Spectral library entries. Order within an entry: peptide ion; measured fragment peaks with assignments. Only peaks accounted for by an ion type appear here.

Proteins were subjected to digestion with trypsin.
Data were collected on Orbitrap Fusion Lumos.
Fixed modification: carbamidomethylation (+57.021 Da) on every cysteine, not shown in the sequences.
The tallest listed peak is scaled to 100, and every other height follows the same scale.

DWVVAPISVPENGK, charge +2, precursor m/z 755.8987
129.10 3 y1-H2O
147.11 2 y1
159.09 3 immonium W
169.10 1 internal AP
171.15 2 internal VV-CO
183.15 4 internal PI-CO
199.14 4 internal VV
211.14 3 internal PI
227.10 2 internal PE
268.16 1 internal VAP
270.18 2 internal VVA
274.12 28 a2
280.17 4 internal PIS-H2O
284.10 7 b2-H2O
298.18 3 internal PIS
301.15 2 y3-NH3
302.11 77 b2
318.18 8 y3
341.14 5 internal PEN
397.25 2 internal PISV
398.17 2 internal PENG
401.18 50 b3
447.22 1 y4
470.75 3 y9²⁺
500.25 10 b4
526.26 6 y5-H2O
527.24 10 y5-NH3
543.29 1 a5
544.27 100 y5
571.29 3 b5
623.34 1 internal PISVPE
643.34 6 y6
730.37 13 y7
843.45 2 y8
922.49 2 y9-H2O
923.49 3 y9-NH3
940.51 50 y9
1011.54 19 y10
1110.61 11 y11
1209.68 1 y12
Estimated confidence: very strong, 99%

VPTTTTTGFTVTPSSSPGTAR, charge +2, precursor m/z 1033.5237
169.13 15 a2
171.11 6 internal PT-CO
175.12 12 y1
181.10 11 internal PT-H2O
185.09 9 internal PS
197.13 16 b2
199.11 17 internal PT
256.13 5 internal PGT
282.14 25 internal PTT-H2O
286.14 5 internal TPS
298.18 7 b3
300.15 7 internal PTT
381.22 6 b4-H2O
399.22 6 b4
482.26 13 b5-H2O
484.25 23 y5-NH3
500.27 6 b5
501.28 27 y5
588.31 8 y6
842.40 12 y9-NH3
859.42 100 y9
960.47 46 y10
989.50 5 b10-H2O
1059.54 42 y11
1160.60 76 y12
1307.64 22 y13
1364.68 90 y14
1465.72 58 y15
1566.76 18 y16
1567.78 20 y16 M+1
1667.82 10 y17
Estimated confidence: very strong, 99%

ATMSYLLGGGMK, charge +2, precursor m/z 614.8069
104.05 40 immonium M
129.10 15 y1-H2O
130.09 5 y1-NH3
136.08 25 immonium Y
145.10 26 a2
147.11 10 y1
155.08 6 b2-H2O
173.09 25 b2
191.08 6 internal MS-CO
205.10 9 internal TM-CO
219.08 7 internal MS
223.11 16 internal SY-CO
233.10 8 internal TM
251.10 15 internal SY
278.15 4 y2
286.12 13 b3-H2O
304.13 3 b3
335.18 7 y3
373.15 5 b4-H2O
392.20 16 y4
449.22 62 y5
562.30 52 y6
606.30 4 parent-NH3²⁺
675.38 43 y7
838.45 44 y8
925.48 100 y9
1038.51 6 y10-H2O
1056.52 45 y10
Estimated confidence: very strong, 99%

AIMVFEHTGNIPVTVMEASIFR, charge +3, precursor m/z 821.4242
104.05 5 immonium M
110.07 18 immonium H
120.08 16 immonium F
157.13 41 a2
169.13 28 internal PV-CO
175.12 24 y1
185.13 14 b2
197.13 14 internal PV
231.11 9 internal MV
280.17 40 internal PVT-H2O
298.18 20 internal PVT
522.30 17 y4
593.34 33 y5
722.38 51 y6
828.41 12 b7
853.42 100 y7
929.47 16 b8
952.49 44 y8
1053.54 92 y9
1100.52 69 b10
1152.61 22 y10
1213.59 39 b11
1249.66 82 y11
Estimated confidence: very strong, 99%

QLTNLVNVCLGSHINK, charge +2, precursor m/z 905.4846
110.07 20 immonium H
147.11 15 y1
214.15 63 a2
216.10 40 internal TN
242.15 46 b2
261.16 34 y2
329.18 40 internal LTN
395.20 27 internal LGSH
439.23 21 b4-H2O
440.21 52 b4-NH3
553.30 62 b5-NH3
655.35 39 y6
896.49 25 parent-H2O²⁺
911.44 24 y8-NH3
928.47 65 y8
1027.53 28 y9
1141.57 97 y10
1240.64 100 y11
Estimated confidence: very strong, 99%